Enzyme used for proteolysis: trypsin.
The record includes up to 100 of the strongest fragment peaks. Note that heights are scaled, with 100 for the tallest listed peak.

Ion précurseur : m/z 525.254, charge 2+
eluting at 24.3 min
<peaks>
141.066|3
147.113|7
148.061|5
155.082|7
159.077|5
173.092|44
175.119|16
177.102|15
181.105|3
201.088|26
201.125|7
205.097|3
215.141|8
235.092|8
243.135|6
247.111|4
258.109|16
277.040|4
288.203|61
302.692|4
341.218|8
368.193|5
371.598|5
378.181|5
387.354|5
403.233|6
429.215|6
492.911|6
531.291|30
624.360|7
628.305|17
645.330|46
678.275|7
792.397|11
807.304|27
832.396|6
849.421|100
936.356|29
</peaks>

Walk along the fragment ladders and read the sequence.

The 2+ precursor ion, m/z 525.254, has neutral mass 1048.493 Da.

We read the y series from the C-terminus, starting from water plus a proton (19.018):
y1 175.119: +156.101 = R
y2 288.203: +113.084 = L/I
y3 403.233: +115.030 = D
y 531.291: +128.058 = maybe Q, or A + G; order not shown
y 645.330: +114.039 = N
y 792.397: +147.067 = F
y 849.421: +57.024 = G
Last y ion to MH+: 200.08 = maybe A + E, or C + P; order not shown

b-ion ladder, read starting at the N-terminus, from a single proton (1.007):
b2 201.088: +200.081 = maybe A + E, or C + P; order not shown
b3 258.109: +57.021 = G

So far the sequence reads (200.081 Da)GFN(128.058 Da)DLR, with masses in place of the unread parts. L = Leu or Ile.

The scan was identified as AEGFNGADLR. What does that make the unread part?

The gap of 200.081 is AE, calculated 200.080.
The gap of 128.058 is GA, calculated 128.059.
Whole peptide: calculated 1048.494 Da, measured 1048.493.

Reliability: high, 99%
Ion assignments:
173.092 → a2
175.119 → y1
177.102 → internal-GF-CO
201.088 → b2
205.097 → internal-GF
258.109 → b3
288.203 → y2
403.233 → y3
531.291 → y5
628.305 → y6-NH3
645.330 → y6
792.397 → y7
832.396 → y8-NH3
849.421 → y8